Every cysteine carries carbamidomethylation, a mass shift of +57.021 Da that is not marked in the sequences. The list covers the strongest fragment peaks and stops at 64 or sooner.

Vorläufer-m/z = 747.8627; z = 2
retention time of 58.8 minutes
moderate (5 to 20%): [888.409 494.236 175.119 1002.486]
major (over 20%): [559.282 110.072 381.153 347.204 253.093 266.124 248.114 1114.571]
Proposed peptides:
#1 GAHDLLDVDPDATR (confidence 99%)
Modifications: none; Mass error: -0.1 ppm; Bonds covered: 7 of 13; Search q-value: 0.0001; Precursor neutral mass: 1493.711 Da; Residues whose order the peaks leave open: G1-H3, D7-D9, P10-D11, A12-T13
Peaks accounted for: 110.072: imm. H; 175.119: y1; 248.114: b3-18; 253.093: int HD; 266.124: b3; 347.204: y3; 381.153: b4; 494.236: b5; 559.282: y5; 888.409: y8; 1114.571: y10

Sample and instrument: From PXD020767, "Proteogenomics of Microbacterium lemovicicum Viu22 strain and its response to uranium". Sample from Microbacterium sp. LEw-1055. Sample conditions: strain: Viu22. Digest: trypsin. Source instrument: Q Exactive HF.